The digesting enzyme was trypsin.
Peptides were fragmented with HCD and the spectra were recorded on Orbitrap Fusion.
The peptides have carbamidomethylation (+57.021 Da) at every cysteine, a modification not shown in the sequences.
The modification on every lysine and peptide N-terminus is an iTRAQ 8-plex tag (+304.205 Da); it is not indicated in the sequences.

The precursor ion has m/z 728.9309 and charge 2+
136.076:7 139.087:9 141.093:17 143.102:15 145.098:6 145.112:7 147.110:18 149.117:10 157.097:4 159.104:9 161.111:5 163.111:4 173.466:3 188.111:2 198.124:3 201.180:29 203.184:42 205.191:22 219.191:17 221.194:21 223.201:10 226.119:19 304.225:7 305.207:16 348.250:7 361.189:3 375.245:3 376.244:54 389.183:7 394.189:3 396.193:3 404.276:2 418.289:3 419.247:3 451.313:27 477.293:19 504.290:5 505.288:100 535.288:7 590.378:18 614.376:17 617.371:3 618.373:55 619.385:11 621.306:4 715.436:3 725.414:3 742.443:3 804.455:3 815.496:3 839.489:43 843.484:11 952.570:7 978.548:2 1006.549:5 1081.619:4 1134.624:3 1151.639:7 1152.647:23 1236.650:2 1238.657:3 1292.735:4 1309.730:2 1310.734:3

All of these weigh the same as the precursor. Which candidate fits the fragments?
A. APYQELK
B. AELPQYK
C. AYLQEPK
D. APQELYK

Pick B, AELPQYK.

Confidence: confident, 99%
What each peak is:
imm Y	136.076
internal-PQ-CO	198.124
internal-PQ	226.119
a1	348.250
b1	376.244
internal-PQY	389.183
y1	451.313
a2	477.293
b2	505.288
a3	590.378
y2	614.376
b3	618.373
b4	715.436
y3-NH3	725.414
y3	742.443
y4	839.489
b5	843.484
y5	952.570
a6	978.548
b6	1006.549
y6	1081.619